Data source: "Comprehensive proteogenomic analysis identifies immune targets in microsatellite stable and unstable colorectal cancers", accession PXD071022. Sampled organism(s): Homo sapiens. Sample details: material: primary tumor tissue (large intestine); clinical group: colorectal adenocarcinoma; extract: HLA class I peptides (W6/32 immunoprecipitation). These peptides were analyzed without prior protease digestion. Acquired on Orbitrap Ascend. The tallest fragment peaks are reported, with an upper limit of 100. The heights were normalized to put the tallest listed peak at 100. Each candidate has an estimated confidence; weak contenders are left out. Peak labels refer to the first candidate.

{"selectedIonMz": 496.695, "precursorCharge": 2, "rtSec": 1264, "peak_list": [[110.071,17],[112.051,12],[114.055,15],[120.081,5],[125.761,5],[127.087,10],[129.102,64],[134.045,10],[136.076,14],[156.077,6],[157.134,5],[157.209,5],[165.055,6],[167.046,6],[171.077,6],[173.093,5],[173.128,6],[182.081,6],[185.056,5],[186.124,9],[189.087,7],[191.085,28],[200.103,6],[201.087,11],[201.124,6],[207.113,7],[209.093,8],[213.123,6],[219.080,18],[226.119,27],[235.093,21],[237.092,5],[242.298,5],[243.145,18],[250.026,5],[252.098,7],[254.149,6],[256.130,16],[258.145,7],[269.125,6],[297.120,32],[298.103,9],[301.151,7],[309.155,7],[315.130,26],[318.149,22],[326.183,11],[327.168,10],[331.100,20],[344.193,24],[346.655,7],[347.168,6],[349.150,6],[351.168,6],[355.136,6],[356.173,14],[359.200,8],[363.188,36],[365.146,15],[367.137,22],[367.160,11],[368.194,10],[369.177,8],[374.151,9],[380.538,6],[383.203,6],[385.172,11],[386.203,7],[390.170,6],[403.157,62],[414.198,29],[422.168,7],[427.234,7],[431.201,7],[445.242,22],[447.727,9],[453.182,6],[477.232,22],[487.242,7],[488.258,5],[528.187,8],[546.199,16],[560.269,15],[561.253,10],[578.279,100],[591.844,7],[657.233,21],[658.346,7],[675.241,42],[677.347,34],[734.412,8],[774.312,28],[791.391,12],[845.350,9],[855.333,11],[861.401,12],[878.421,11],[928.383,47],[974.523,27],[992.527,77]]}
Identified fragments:
  237.092 y2 +SM
  374.151 y3 +H
  546.199 y5 +GD
  675.241 y6 +E
  774.312 y7 +V
  845.350 y8 +A
  219.080 b2 +M(+15.99)A
  318.149 b3 +V
  422.168 b8^2
  528.187 y5-18
  657.233 y6-18
  254.149 b3-64
  191.085 a2
  110.071 immonium H
Call: M(+15.99)AVEGDHSM [99%]
PTMs: oxidation on M1
Formula: C38H61N11O16S2
Calculated monoisotopic mass: 991.3739 Da
Explained intensity: 16%
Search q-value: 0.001
Measured neutral mass: 991.375 Da
Residues the ladder does not order: G5-D6